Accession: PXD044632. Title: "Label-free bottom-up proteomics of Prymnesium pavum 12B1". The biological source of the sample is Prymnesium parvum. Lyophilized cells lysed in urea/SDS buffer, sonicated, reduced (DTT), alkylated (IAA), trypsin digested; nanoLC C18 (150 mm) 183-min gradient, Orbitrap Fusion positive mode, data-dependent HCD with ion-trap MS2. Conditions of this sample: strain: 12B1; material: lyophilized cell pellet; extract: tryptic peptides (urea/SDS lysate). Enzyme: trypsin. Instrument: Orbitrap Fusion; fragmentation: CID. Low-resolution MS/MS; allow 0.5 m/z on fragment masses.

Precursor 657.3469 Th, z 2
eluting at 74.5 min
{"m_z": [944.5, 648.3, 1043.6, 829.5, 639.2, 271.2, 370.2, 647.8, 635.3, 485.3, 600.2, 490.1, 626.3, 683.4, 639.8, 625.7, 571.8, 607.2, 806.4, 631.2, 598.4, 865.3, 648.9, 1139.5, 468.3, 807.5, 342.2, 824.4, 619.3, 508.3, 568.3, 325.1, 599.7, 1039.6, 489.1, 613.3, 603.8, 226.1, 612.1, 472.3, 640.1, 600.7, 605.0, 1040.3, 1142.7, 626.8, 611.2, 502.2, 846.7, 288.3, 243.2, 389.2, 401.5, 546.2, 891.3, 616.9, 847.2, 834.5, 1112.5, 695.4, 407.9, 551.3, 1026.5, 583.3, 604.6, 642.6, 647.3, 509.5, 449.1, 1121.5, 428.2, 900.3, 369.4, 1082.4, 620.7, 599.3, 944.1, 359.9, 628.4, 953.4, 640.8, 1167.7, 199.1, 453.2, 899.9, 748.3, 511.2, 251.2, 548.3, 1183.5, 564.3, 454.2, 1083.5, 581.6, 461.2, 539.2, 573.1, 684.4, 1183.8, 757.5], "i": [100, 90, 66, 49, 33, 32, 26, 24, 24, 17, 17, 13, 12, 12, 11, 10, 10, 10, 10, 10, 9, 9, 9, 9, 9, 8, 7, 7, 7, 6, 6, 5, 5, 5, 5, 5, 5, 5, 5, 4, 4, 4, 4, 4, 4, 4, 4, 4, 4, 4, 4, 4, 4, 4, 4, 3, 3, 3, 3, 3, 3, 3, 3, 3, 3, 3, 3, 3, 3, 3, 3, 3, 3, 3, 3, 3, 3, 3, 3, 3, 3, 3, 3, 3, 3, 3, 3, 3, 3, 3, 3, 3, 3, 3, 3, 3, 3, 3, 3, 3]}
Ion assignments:
y3: 389.2
y4: 490.1
y5: 619.3
y7: 829.5
y8: 944.5
y9: 1043.6
y10: 1142.7
y10^2: 571.8
b3: 271.2
b4: 370.2
b5: 485.3
b7: 695.4
b8: 824.4
b11: 1167.7
y4-H2O: 472.3
y9-NH3: 1026.5
b5-NH3: 468.3
b6-H2O: 564.3
b8-H2O: 806.4
a3: 243.2
a4: 342.2
parent-H2O^2: 648.3
Proposed peptides:
- GNVVDPIETIEK | 0.99
Modifications: none; Elemental formula: C57H96N14O21; Calculated mass: 1312.6874 Da; Mass error: -6.2 ppm; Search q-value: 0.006; Residues whose order the peaks leave open: G1-N2, P6-I7, I10-E11